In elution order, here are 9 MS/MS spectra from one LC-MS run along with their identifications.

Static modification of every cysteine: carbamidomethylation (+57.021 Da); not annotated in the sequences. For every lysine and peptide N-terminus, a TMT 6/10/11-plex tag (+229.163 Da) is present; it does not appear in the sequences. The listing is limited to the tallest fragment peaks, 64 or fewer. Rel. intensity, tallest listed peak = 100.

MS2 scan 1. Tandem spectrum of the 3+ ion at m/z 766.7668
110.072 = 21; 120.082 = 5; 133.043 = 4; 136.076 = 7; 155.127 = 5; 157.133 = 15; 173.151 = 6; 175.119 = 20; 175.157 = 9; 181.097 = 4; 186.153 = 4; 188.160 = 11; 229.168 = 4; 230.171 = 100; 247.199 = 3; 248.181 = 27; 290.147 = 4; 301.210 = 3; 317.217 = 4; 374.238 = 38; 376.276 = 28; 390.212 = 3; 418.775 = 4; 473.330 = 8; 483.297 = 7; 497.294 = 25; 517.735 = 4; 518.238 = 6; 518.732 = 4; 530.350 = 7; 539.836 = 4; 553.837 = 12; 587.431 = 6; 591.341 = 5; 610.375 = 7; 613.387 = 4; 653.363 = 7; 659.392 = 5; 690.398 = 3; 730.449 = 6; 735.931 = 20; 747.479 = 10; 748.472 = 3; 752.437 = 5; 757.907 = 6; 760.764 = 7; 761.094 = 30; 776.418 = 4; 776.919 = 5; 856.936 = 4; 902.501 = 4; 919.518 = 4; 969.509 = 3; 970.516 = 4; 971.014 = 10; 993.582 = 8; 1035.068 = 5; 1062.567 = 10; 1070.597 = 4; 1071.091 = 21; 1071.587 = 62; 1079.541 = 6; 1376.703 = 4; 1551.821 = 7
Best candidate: KNYELLCGDNTRK
Certainty: high
Runners-up: none close
Share of listed intensity explained: 46%
Stretches of unproven order: N2-E4, G8-D9, T11-R12
Fragment matches: 230.171 [tag ion]; 374.238 [y4++]; 761.094 [precursor-NH3+++]; 376.276 [y1]; 497.294 [b4++]; 553.837 [b5++]; 993.582 [b4]; 760.764 [precursor-H2O+++]; 136.076 [imm(Y)]; 1551.821 [b9]; 653.363 [y9++]; 610.375 [b6++]; 587.431 [b1]; 1079.541 [y7]; 730.449 [y4-NH3]; 776.919 [b9++ 13C]; 902.501 [y6-NH3]; 919.518 [y6]; 317.217 [y3++]; 776.418 [b9++]; 133.043 [imm(C(cam))]; 690.398 [b7++]

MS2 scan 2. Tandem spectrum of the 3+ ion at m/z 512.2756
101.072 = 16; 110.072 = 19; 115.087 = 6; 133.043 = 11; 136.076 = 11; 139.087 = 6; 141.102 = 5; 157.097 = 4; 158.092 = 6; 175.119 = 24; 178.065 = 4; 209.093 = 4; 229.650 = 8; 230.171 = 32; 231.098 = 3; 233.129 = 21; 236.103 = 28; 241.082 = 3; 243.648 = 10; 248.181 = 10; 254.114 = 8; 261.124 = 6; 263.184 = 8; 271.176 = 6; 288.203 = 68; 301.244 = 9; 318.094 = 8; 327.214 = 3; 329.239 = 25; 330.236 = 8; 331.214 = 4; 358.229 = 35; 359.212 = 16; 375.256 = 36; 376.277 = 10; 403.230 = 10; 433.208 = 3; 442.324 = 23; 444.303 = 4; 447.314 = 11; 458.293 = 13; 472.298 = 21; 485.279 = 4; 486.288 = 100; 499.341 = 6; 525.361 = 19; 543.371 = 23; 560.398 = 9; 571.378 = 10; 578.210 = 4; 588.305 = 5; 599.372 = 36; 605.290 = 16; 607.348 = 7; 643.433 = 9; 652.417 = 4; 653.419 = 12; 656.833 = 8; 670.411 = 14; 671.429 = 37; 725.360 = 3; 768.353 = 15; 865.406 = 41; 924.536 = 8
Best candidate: QQLAPYSDDLR
Certainty: high
Runners-up: none close
Share of listed intensity explained: 53%
Stretches of unproven order: S7-D8
Fragment matches: 486.288 [b2]; 288.203 [y2]; 865.406 [y7]; 599.372 [b3]; 358.229 [b1]; 230.171 [tag ion]; 175.119 [y1]; 233.129 [internal-PY-CO]; 101.072 [imm(Q)]; 605.290 [y5]; 768.353 [y6]; 670.411 [b4]; 458.293 [a2]; 136.076 [imm(Y)]; 571.378 [a3]; 403.230 [y3]; 330.236 [a1]; 318.094 [internal-SDD]; 271.176 [y2-NH3]; 261.124 [internal-PY]; 158.092 [y1-NH3]; 578.210 [internal-PYSDD]; 433.208 [y7++]

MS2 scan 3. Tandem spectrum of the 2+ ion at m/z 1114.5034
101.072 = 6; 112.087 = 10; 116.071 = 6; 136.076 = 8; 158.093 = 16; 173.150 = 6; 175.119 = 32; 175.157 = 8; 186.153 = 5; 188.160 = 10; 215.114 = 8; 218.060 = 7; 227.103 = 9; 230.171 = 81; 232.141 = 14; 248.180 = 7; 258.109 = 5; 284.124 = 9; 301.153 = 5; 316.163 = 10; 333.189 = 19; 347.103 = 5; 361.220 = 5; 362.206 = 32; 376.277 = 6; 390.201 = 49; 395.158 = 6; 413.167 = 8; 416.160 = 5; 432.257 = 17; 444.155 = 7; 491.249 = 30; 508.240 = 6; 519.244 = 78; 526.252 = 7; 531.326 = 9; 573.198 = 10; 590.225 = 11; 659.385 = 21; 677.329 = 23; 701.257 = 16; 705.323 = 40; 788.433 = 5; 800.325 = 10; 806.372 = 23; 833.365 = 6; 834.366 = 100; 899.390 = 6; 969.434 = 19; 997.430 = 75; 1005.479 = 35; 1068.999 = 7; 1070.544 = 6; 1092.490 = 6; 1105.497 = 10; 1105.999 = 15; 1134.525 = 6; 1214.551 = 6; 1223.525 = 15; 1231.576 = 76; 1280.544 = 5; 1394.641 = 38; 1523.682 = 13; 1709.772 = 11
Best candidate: CEWEYPEGCEQVVTGR
Certainty: high
Runners-up: none close
Share of listed intensity explained: 88%
Stretches of unproven order: none
Fragment matches: 834.366 [b4]; 230.171 [tag ion]; 519.244 [b2]; 1231.576 [y11]; 997.430 [b5]; 390.201 [b1]; 705.323 [b3]; 1394.641 [y12]; 1005.479 [y9]; 175.119 [y1]; 362.206 [a1]; 491.249 [a2]; 677.329 [a3]; 806.372 [a4]; 659.385 [y6]; 333.189 [y3]; 969.434 [a5]; 432.257 [y4]; 158.093 [y1-NH3]; 701.257 [internal-PEGCEQ]; 1105.999 [precursor-NH3++]; 1223.525 [b7]; 232.141 [y2]; 1523.682 [y13]; 1709.772 [y14]; 573.198 [internal-PEGCE]; 316.163 [y3-NH3]; 112.087 [imm(R-NH3)]; 1105.497 [precursor-H2O++]; 227.103 [internal-PE]; 284.124 [internal-PEG]; 531.326 [y5]; 136.076 [imm(Y)]; 215.114 [y2-NH3]; 444.155 [internal-PEGC]; 218.060 [internal-GC]; 1134.525 [y10]; 1214.551 [y11-NH3]; 101.072 [imm(Q)]; 788.433 [y7]; 347.103 [internal-EGC]; 258.109 [internal-EQ]; 1280.544 [b8]

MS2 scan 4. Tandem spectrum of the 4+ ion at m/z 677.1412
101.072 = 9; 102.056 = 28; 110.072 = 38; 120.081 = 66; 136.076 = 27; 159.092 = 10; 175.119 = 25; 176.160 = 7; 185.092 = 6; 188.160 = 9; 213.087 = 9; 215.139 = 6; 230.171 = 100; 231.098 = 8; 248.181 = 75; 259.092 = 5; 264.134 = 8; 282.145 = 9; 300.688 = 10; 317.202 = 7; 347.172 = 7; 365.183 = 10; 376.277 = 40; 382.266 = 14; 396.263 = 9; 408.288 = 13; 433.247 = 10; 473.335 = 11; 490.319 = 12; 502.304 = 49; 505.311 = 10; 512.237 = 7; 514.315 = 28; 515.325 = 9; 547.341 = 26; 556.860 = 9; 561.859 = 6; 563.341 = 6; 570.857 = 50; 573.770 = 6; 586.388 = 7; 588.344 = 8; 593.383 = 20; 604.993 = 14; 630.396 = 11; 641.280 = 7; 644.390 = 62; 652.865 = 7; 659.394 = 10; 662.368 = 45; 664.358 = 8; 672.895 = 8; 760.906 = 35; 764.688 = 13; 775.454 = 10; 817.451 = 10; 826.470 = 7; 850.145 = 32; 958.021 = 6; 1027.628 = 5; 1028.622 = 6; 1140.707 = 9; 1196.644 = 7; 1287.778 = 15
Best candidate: GKFPDATETDLQELVAKR
Certainty: fairly high
Runners-up: none close
Share of listed intensity explained: 34%
Stretches of unproven order: G1-F3, P4-D5, A6-T7, T9-D10, Q12-E13, L14-K17
Fragment matches: 230.171 [tag ion]; 120.081 [imm(F)]; 502.304 [b5++]; 760.906 [b10++]; 102.056 [imm(E)]; 175.119 [y1]; 593.383 [y8++]; 408.288 [y5++]; 817.451 [b11++]; 396.263 [b3++]; 101.072 [imm(Q)]; 588.344 [b7++]; 586.388 [y3-NH3]; 652.865 [b8++]; 958.021 [y15++]

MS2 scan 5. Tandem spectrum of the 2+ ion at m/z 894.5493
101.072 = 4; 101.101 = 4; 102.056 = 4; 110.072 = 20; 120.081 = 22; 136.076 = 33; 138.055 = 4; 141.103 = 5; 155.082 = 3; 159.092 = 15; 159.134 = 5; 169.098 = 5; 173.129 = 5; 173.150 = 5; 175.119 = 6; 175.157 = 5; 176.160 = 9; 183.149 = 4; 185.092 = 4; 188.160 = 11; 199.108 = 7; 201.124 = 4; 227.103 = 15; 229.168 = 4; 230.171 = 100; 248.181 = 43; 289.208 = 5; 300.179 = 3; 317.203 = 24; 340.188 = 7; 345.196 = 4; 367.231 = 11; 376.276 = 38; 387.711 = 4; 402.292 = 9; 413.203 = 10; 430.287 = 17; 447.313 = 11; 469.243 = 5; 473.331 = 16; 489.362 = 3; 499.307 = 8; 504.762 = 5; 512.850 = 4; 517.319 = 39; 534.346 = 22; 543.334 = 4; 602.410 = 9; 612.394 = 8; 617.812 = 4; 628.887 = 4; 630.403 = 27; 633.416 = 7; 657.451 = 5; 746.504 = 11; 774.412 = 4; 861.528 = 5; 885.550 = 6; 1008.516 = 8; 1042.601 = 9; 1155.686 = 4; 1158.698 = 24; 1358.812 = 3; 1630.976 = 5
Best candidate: SISLPSLDLVSAK
Certainty: high
Runners-up: none close
Share of listed intensity explained: 54%
Stretches of unproven order: P5-L7
Fragment matches: 230.171 [tag ion]; 517.319 [b3]; 376.276 [y1]; 630.403 [b4]; 317.203 [b1]; 1158.698 [y9]; 534.346 [y3]; 430.287 [b2]; 447.313 [y2]; 746.504 [y5]; 413.203 [internal-PSLD]; 602.410 [a4]; 1042.601 [b8]; 402.292 [a2]; 612.394 [b4-H2O]; 499.307 [b3-H2O]; 633.416 [y4]; 885.550 [precursor-H2O++]; 289.208 [a1]; 861.528 [y6]; 1155.686 [b9]; 1358.812 [y11]

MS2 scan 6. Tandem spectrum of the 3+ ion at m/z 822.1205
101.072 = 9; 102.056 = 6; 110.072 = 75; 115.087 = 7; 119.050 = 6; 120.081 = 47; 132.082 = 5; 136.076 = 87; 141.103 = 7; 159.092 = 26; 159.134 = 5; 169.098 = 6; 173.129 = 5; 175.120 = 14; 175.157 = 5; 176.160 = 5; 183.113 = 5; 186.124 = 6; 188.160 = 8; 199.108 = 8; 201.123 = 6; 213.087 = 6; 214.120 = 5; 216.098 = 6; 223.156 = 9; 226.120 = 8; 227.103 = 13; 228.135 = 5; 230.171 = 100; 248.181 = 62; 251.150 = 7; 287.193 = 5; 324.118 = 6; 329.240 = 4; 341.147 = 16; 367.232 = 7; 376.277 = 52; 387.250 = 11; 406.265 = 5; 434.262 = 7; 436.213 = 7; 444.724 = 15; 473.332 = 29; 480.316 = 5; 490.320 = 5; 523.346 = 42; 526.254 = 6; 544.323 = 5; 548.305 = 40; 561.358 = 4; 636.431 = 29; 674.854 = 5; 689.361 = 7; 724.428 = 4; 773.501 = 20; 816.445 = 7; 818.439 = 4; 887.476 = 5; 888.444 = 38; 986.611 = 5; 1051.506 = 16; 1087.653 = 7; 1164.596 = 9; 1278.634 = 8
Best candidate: GFNPQDYLNVTNVHLFK
Certainty: high
Runners-up: none close
Share of listed intensity explained: 68%
Stretches of unproven order: P4-D6, N12-V13
Fragment matches: 230.171 [tag ion]; 136.076 [imm(Y)]; 110.072 [imm(H)]; 376.277 [y1]; 120.081 [imm(F)]; 523.346 [y2]; 548.305 [b3]; 888.444 [b6]; 636.431 [y3]; 341.147 [internal-PQD]; 1051.506 [b7]; 387.250 [y4++]; 101.072 [imm(Q)]; 223.156 [internal-HL-CO]; 1164.596 [b8]; 226.120 [internal-PQ]; 1278.634 [b9]; 1087.653 [y7]; 251.150 [internal-HL]; 434.262 [b2]; 816.445 [precursor-NH3+++]; 201.123 [internal-VT]; 186.124 [internal-NV-CO]; 216.098 [internal-TN]; 228.135 [internal-LN]; 173.129 [internal-VT-CO]; 214.120 [internal-NV]; 544.323 [y7++]; 986.611 [y6]; 287.193 [b1]; 183.113 [internal-VT-H2O]; 406.265 [a2]

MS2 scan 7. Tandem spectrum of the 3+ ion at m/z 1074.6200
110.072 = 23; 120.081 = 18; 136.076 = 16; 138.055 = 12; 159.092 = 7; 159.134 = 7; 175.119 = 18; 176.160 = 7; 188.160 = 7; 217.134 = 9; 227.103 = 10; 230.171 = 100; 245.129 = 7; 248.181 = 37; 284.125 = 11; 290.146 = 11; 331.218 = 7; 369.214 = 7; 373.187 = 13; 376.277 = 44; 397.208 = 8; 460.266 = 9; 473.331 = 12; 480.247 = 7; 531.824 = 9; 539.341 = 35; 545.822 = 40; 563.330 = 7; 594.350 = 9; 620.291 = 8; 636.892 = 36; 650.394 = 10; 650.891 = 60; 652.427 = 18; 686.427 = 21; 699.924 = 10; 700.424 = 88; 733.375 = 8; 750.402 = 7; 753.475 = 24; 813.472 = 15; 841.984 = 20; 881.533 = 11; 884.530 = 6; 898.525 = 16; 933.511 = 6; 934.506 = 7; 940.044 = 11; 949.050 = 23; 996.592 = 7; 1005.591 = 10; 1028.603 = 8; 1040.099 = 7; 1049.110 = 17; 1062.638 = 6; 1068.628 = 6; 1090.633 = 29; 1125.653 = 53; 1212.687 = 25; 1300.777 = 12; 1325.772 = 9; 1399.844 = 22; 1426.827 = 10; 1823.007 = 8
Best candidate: TECLKPIVPEGLTLSPFQTLYK
Certainty: high
Runners-up: none close
Share of listed intensity explained: 77%
Stretches of unproven order: P9-E10
Fragment matches: 230.171 [tag ion]; 700.424 [b8++]; 650.891 [b7++]; 1125.653 [y7]; 376.277 [y1]; 545.822 [b5++]; 539.341 [y2]; 1090.633 [b5]; 1212.687 [y8]; 753.475 [y4]; 949.050 [b13++]; 1399.844 [b8]; 841.984 [b11++]; 120.081 [imm(F)]; 652.427 [y3]; 1049.110 [b15++]; 136.076 [imm(Y)]; 898.525 [b12++]; 813.472 [b10++]; 373.187 [internal-PFQ]; 1300.777 [b7]; 881.533 [y5]; 940.044 [b13-H2O++]; 284.125 [internal-PEG]; 1426.827 [y10]; 227.103 [internal-PE]; 1005.591 [b14++]; 217.134 [internal-PF-CO]; 1325.772 [y9]; 460.266 [b2]; 594.350 [b6++]; 620.291 [b3]; 1028.603 [y6]; 397.208 [internal-PEGL]; 733.375 [b4]; 1823.007 [y14]; 331.218 [b1]; 996.592 [b14-H2O++]; 1040.099 [b15-H2O++]; 563.330 [y7++]; 245.129 [internal-PF]; 1068.628 [precursor-H2O+++]; 1062.638 [a5]

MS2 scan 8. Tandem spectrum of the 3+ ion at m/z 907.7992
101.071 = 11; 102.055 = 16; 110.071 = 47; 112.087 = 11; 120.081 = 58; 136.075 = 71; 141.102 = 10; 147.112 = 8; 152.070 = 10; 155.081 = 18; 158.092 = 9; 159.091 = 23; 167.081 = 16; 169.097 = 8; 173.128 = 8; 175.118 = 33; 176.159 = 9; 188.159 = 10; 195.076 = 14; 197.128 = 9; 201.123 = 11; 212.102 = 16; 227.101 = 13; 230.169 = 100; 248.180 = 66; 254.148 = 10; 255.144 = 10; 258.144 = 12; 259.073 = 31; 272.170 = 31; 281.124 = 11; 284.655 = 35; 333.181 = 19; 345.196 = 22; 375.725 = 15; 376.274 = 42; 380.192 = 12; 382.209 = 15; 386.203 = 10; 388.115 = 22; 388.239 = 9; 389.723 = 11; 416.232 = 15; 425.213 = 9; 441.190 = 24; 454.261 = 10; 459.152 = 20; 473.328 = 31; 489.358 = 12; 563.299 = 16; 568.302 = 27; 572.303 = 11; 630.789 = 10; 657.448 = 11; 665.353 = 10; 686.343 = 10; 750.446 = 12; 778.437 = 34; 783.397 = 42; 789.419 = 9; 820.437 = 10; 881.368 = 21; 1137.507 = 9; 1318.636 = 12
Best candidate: SHNPIPGVQLMGMGFHFLAGEPR
Certainty: fairly high
Runners-up: none close
Share of listed intensity explained: 41%
Stretches of unproven order: S1-H2, P6-M11, G12-H16, F17-E21
Fragment matches: 230.169 [tag ion]; 120.081 [imm(F)]; 110.071 [imm(H)]; 284.655 [b3++]; 778.437 [b5]; 175.118 [y1]; 272.170 [y2]; 568.302 [b3]; 333.181 [b4++]; 102.055 [imm(E)]; 382.209 [internal-PGVQ]; 1318.636 [y12]; 750.446 [a5]; 101.071 [imm(Q)]; 389.723 [b5++]; 112.087 [imm(R-NH3)]; 665.353 [b4]; 454.261 [b2]; 255.144 [y2-NH3]; 254.148 [internal-PGV]; 789.419 [y7]; 158.092 [y1-NH3]

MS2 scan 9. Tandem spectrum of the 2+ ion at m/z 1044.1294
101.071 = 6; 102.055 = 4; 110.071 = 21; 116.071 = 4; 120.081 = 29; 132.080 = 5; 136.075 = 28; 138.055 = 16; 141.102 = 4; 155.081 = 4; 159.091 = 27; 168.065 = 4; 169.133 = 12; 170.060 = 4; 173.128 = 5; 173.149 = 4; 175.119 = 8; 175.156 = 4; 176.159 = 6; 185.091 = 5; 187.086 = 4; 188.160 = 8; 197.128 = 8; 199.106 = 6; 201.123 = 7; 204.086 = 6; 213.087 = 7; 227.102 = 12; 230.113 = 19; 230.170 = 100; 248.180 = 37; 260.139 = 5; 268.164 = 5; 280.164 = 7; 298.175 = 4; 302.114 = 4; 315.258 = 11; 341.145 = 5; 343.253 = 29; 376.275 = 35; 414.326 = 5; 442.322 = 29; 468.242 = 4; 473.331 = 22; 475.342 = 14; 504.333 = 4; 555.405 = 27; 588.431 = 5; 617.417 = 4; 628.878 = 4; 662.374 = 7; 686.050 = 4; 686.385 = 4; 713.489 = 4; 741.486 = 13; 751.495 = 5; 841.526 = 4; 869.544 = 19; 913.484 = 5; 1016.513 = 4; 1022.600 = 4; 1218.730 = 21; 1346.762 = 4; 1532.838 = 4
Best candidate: IVLWQPVAAEYIVK
Certainty: fairly high
Runners-up: none close
Share of listed intensity explained: 53%
Stretches of unproven order: P6-V7, A8-E10
Fragment matches: 230.170 [tag ion]; 376.275 [y1]; 442.322 [b2]; 343.253 [b1]; 136.075 [imm(Y)]; 159.091 [imm(W)]; 555.405 [b3]; 1218.730 [y9]; 869.544 [b5]; 475.342 [y2]; 741.486 [b4]; 315.258 [a1]; 101.071 [imm(Q)]; 588.431 [y3]; 268.164 [internal-PVA]; 751.495 [y4]; 414.326 [a2]; 102.055 [imm(E)]; 468.242 [internal-PVAAE]; 713.489 [a4]; 1022.600 [y7]

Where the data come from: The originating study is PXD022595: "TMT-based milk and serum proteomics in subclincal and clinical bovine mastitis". Organism of origin: Bos taurus. Naturally occurring bovine mastitis was studied by quantifying milk and serum proteome changes in healthy cows, cows with subclinical mastitis and cows with clinical mastitis. Samples from individual cows were TMT sixplex labelled together with a pooled internal standard and analysed by shotgun LC-MS/MS; these runs are the serum sets. BCA protein assay; 35 µg protein reduced (DTT), alkylated (IAA), acetone-precipitated, trypsin-digested; TMT sixplex labelling with pooled internal standard; DDA LC-MS/MS on Q Exactive. Sample conditions: material: serum. Cleavage enzyme: trypsin. MS used: Q Exactive.